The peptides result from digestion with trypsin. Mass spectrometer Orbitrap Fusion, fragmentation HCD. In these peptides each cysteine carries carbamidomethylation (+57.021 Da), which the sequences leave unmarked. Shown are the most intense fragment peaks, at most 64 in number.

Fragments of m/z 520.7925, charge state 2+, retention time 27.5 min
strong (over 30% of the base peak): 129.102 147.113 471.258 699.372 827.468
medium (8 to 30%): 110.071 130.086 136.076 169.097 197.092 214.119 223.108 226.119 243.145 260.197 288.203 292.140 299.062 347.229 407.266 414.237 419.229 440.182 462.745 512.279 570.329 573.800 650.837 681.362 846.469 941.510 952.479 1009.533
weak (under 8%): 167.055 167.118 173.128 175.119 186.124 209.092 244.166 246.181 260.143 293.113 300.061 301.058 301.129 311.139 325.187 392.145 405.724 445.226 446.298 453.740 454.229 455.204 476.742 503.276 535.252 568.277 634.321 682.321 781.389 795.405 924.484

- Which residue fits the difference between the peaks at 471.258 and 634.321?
  Peak-to-peak difference 163.063; matches tyrosine (Y), residue mass 163.063.

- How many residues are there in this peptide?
  8 residues long.

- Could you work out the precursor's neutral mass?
  Neutral mass: 1039.570 Da; formula: (m/z − 1.00728) × 2.

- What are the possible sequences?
  VNKEYFLK (prob. 99%)

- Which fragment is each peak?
  y1 +K = 147.113, y2 +L = 260.197, y3 +F = 407.266, y4 +Y = 570.329, y5 +E = 699.372, y6 +K = 827.468, y6++ = 414.237, y7 +N = 941.510, b2 +VN = 214.119, b4 +KE = 471.258, b5 +Y = 634.321, b6 +F = 781.389, y1-H2O = 129.102, y1-NH3 = 130.086, y5-H2O = 681.362, y6-NH3++ = 405.724, y7-NH3 = 924.484, y7-NH3++ = 462.745, b2-NH3 = 197.092, b3-NH3 = 325.187, b4-NH3 = 454.229, a2 = 186.124, p-NH3++ = 512.279, internal-NK = 243.145, internal-EY = 293.113, internal-YF = 311.139, internal-EYF = 440.182, internal-NKEY = 535.252, internal-KEYF = 568.277, Imm-Y = 136.076
Apparently also in the isolation window: KMPGHYGNTQVTVK, charge 3, m/z 520.60; its peaks: y2 = 246.181, b2 = 260.143, y3 = 347.229, y4 = 446.298, y8 = 846.469, y9 = 1009.533